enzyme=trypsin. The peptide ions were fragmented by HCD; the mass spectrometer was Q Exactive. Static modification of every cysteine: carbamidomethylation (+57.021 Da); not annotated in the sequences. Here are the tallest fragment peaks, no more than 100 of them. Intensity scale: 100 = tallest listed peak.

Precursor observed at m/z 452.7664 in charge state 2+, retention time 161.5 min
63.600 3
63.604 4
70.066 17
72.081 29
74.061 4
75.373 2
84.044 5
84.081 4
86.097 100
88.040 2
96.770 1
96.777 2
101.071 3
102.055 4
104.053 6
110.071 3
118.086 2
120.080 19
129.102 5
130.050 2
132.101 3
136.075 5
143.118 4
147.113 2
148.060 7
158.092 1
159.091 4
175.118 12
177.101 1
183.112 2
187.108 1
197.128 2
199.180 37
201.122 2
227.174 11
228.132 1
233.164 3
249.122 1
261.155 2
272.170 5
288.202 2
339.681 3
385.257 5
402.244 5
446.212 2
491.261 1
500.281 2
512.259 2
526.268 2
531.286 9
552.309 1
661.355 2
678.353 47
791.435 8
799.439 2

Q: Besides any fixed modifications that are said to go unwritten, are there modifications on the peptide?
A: None to report.

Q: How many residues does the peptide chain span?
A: 7 amino acid residues.

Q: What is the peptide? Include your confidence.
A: LLFENLR - very high, 99%

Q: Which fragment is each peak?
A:
- imm. E-H2O, 84.044
- imm. L/I, 86.097
- imm. E, 102.055
- imm. F, 120.080
- y1-NH3, 158.092
- y1, 175.118
- a2, 199.180
- b2, 227.174
- internal-NL, 228.132
- y2, 288.202
- y5++, 339.681
- y3, 402.244
- y4, 531.286
- y5, 678.353
- y6, 791.435

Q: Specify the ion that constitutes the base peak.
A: The ion imm. L/I accounts for m/z 86.097: the immonium ion of leucine or isoleucine.

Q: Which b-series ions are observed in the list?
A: b2.